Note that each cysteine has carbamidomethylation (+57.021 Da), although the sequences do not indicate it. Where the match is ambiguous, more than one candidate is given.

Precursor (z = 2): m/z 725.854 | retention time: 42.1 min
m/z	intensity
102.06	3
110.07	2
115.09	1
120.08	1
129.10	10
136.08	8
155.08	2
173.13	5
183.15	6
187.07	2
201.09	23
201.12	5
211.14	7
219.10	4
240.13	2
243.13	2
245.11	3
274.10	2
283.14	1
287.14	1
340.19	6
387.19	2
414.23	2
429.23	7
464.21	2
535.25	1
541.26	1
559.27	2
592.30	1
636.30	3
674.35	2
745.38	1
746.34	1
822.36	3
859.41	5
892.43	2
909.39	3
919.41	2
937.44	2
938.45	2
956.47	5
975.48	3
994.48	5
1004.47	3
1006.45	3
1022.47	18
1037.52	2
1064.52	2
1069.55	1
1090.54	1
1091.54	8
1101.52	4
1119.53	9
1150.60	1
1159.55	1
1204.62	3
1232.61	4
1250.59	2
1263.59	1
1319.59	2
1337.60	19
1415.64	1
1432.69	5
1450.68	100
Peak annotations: 102.06: immonium E, 136.08: immonium Y, 173.13: a2, 201.09: y2-18, 201.12: b2, 219.10: y2, 240.13: b3-18, 274.10: int(SGE), 340.19: int(PLE), 387.19: b4, 429.23: y4, 464.21: int(KGDY), 541.26: b6-18, 559.27: b6, 592.30: y5, 746.34: y7-18, 859.41: b9, 892.43: y8, 994.48: a10, 1004.47: b10-18, 1022.47: b10, 1064.52: y10, 1101.52: b11-18, 1119.53: b11, 1204.62: a12, 1232.61: b12, 1250.59: y12, 1319.59: y13-18
Rank 1: LSGETAKGDYPLEA
Est. probability: 99%
Other candidates: nothing close
PTMs: none | Explained intensity: 38% | Cleavages seen: 7 of 13 | Species: Mus musculus | Order taken from the database: L1-S2, G3-E4, T5-A6, K7-D9, E13-A14

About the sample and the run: Taxon: Mus musculus. Prep note: protease digestion skipped. Tandem mass spectra were obtained on Q Exactive.